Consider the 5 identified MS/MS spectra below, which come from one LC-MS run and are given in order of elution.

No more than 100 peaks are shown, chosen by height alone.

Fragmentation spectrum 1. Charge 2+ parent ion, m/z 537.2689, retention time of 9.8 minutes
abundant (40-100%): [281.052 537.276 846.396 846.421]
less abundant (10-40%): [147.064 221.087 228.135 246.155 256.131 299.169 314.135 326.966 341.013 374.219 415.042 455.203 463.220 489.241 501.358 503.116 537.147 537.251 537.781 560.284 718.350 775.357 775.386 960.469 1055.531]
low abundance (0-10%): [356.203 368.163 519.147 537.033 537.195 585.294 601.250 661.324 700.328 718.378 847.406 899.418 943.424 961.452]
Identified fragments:
mz,ion
246.155,y_2 +AR
374.219,y_3 +Q
489.241,y_4 +D
560.284,y_5 +A
661.324,y_6 +T
718.350,y_7 +G
775.357,y_8 +G
846.396,y_9 +A
228.135,b_2 +IN
299.169,b_3 +A
585.294,b_7
700.328,b_8 +D
899.418,b_10 +QA
356.203,y_3-H2O
943.424,y_10-NH3
847.406,y_9 13C
Candidate sequences:
- INAGGTADQAR (99%)
Molecular formula: C42H72N16O17

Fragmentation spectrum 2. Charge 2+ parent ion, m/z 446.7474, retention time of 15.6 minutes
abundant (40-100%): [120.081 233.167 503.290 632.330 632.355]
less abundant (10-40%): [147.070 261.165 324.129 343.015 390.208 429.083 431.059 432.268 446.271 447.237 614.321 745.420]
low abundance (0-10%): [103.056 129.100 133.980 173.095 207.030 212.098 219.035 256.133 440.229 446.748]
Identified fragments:
mz,ion
503.290,y_5
632.330,y_6 +E
745.420,y_7 +I
261.165,b_2 +FI
390.208,b_3 +E
614.321,y_6-H2O
233.167,a_2
446.748,parent++
120.081,Imm-F
Candidate sequences:
- FIEATGVR (90%)
Molecular formula: C40H65N11O12

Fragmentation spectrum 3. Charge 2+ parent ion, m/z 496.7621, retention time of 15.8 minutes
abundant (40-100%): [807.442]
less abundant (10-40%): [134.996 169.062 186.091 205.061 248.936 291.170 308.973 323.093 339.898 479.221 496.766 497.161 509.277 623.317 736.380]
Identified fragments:
mz,ion
291.170,y_3 +SGK
509.277,y_5 +FA
623.317,y_6 +N
807.442,y_8 +AI
186.091,b_2 +GQ
169.062,b_2-NH3
496.766,parent++
Candidate sequences:
- GQAINFASGK (90%)
Molecular formula: C43H69N13O14

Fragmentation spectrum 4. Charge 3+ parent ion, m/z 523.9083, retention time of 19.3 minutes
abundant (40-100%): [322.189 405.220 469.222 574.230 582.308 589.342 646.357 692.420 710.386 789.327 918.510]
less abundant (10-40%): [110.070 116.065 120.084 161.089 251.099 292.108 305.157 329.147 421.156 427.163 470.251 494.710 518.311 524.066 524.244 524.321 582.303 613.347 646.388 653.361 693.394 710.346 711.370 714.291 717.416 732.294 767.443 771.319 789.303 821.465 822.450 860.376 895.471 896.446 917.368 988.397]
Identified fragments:
mz,ion
322.189,y_2 +FR
469.222,y_3 +M(ox)
582.308,y_4 +I
427.163,b_4
574.230,b_5 +F
732.294,b_7 +TG
789.327,b_8 +G
917.368,b_10 +AG
988.397,b_11 +A
494.710,b_11++
305.157,y_2-NH3
518.311,y_4-CH4SO
589.342,y_5-CH4SO
714.291,b_7-H2O
771.319,b_8-H2O
110.070,Imm-H
120.084,Imm-F
Candidate sequences:
- HSDSFTGGAGAIM(ox)FR (99%)
Molecular formula: C67H100N20O22S

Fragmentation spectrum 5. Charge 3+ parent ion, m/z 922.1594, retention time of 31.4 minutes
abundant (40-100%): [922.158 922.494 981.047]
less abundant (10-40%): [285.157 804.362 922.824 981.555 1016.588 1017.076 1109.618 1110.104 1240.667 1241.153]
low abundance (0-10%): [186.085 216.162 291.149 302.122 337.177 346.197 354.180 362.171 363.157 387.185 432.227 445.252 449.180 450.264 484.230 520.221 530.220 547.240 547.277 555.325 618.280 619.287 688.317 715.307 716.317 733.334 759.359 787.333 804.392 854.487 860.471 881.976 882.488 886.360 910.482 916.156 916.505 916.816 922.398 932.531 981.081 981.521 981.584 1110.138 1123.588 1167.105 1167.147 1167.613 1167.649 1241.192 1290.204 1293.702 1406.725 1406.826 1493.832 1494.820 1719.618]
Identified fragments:
mz,ion
445.252,y_4
910.482,y_8
981.521,y_9 +A
1123.588,y_11 +AA
1293.702,y_13 +GL
1493.832,y_15 +SL
854.487,y_17++ +TL
932.531,y_19++ +GV
981.047,y_20++ +P
1016.588,y_21++ +A
1109.618,y_22++ +W
1167.105,y_23++ +D
1240.667,y_24++ +F
1290.204,y_25++ +V
186.085,b_2 +GQ
285.157,b_3 +V
432.227,b_4 +F
547.240,b_5 +D
733.334,b_6 +W
804.362,b_7 +A
530.220,b_5-NH3
715.307,b_6-H2O
716.317,b_6-NH3
787.333,b_7-NH3
916.156,parent-H2O+++
922.158,parent+++
362.171,internal VFD
449.180,internal FDW
520.221,internal FDWA
922.494,parent+++ 13C
922.824,parent+++ 13C2
981.555,y_20++ 13C
1167.613,y_23++ 13C
Candidate sequences:
- GQVFDWAPGVTLSLGLAAAHQSIVGNR (99%)
Molecular formula: C124H194N36O36

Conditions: The study checks expression of a recombinant fusion protein (MPB70 C-terminal region with the SARS-CoV-2 spike receptor-binding domain) in Mycobacterium bovis BCG. Culture filtrate and cell lysate of parental BCG and recombinant BCG 70C-RBD were separated by SDS-PAGE, and bands near 40 and 60 kDa were analysed by LC-MS/MS. Conditions of this sample: organism: Mycobacterium bovis BCG; medium: Sauton medium; extract: SDS-PAGE gel band, in-gel trypsin digest. Proteins were cut into peptides with trypsin. The data come from TripleTOF 5600.